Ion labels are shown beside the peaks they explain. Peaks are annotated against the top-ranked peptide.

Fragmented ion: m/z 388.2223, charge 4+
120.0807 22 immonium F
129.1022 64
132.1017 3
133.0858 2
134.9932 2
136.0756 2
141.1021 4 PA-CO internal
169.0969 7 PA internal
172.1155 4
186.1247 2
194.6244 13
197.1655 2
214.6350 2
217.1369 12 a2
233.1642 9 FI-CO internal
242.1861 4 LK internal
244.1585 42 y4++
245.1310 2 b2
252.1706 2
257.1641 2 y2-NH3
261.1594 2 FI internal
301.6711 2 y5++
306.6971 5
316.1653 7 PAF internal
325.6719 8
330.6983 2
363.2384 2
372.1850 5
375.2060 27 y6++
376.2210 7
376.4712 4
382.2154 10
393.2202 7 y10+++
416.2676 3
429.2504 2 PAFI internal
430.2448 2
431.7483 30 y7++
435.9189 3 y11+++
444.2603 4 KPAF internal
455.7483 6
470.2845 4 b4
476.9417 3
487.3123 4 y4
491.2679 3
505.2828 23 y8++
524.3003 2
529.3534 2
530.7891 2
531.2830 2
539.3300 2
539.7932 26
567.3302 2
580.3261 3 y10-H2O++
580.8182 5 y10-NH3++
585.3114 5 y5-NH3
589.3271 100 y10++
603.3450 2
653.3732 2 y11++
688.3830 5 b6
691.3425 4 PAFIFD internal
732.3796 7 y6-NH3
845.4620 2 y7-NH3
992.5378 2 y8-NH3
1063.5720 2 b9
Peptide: MLKPAFIFDGRRV
Probability: 0.99
Lower-ranked matches: n/a
Modified residues: none | Mass error: +0.1 ppm | Explained intensity: 64% | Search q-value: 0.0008 | Observed mass: 1548.860 Da | Stretches of unproven order: M1-L2, G10-V13

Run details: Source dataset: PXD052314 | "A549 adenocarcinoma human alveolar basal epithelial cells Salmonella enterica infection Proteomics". Species in the dataset: Escherichia coli and Homo sapiens. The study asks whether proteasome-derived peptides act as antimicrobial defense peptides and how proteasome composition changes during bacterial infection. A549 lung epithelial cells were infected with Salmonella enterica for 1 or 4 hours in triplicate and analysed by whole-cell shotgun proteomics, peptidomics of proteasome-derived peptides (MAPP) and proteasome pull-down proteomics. Conditions of this sample: strain: A549; material: cells. The analysis was done without digesting the sample with a protease. Mass spectrometer: Orbitrap Exploris 480. Fragmentation method: HCD.